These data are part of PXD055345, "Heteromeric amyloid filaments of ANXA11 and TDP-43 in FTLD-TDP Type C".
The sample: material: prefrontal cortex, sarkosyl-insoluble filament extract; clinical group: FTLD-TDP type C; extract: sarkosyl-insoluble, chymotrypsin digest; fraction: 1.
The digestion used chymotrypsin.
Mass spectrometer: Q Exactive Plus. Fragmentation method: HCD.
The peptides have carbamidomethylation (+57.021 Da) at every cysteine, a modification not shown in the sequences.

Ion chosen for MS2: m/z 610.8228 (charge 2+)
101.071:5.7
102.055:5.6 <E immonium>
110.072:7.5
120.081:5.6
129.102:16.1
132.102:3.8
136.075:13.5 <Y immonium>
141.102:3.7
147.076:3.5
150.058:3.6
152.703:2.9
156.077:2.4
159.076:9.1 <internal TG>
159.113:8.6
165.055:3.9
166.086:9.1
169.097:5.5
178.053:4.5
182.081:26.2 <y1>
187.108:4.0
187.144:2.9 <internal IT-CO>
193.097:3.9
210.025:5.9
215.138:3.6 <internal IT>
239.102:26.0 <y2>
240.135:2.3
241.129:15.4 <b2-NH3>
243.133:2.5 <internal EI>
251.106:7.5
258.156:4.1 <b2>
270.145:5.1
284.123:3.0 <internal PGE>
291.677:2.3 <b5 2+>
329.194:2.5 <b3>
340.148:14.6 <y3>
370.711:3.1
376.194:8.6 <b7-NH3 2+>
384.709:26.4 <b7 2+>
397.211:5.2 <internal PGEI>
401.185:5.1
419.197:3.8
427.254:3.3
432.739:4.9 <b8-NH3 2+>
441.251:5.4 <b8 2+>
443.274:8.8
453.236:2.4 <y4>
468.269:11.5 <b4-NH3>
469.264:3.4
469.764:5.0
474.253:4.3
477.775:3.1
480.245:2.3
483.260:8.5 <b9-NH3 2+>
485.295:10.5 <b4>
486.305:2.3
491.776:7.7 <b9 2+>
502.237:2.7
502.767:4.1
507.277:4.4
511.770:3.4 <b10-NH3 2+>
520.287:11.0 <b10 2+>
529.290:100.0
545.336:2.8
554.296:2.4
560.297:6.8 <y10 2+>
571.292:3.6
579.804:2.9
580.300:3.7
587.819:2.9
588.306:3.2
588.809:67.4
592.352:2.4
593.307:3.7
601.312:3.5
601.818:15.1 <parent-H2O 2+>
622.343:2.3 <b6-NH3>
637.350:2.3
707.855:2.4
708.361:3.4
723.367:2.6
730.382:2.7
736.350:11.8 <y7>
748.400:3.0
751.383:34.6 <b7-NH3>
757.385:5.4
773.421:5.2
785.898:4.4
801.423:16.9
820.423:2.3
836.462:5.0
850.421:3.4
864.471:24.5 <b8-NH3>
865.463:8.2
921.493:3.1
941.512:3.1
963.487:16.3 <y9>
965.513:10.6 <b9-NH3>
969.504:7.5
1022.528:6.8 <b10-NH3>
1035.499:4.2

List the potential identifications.
- TRARPGEITGY: very high, 99%

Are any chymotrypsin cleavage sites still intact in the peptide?
None were missed.

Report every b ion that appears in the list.
b2, b3, b4, b5, b7, b8, b9 and b10.

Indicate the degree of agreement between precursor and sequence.
Expected m/z 610.8227; deviation +0.1 ppm.

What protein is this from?
Myeloid-associated differentiation marker (MYADM, Q96S97), residues 158 to 168.